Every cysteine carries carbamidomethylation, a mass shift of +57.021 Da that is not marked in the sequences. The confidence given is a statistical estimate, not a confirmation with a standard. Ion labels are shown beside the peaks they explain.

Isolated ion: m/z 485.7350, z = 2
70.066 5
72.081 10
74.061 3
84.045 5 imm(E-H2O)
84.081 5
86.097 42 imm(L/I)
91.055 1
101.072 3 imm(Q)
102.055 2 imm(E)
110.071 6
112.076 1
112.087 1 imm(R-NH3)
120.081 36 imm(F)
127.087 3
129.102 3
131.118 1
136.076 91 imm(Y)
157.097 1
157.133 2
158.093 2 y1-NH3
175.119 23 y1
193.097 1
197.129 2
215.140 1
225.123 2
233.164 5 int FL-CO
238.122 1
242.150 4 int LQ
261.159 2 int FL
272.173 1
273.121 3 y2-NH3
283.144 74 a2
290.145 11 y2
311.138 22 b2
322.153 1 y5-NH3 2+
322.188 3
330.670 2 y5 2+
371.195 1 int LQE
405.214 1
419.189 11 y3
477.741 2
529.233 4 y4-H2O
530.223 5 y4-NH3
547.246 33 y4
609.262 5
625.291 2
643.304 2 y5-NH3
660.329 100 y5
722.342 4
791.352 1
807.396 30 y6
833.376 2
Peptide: YFLQEDR
Estimated probability: 99%
Also possible: nothing close
Chemical formula: C44H63N11O14 | Observed mass: 969.455 Da | Order not shown by the fragments: none

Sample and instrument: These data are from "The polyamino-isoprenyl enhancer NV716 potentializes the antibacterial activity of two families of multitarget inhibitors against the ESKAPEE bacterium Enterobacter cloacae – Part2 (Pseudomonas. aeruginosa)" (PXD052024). The sample originates from Pseudomonas aeruginosa BWHPSA046. Sample conditions: strain: PAO1; material: total cell lysate; extract: streptavidin enrichment of desthiobiotin-clicked proteins. Proteolytic enzyme: trypsin. For these measurements the instrument was Q Exactive Plus. These are deconvoluted peaks, so an ion of higher charge, the precursor included, can appear at its 1+ m/z.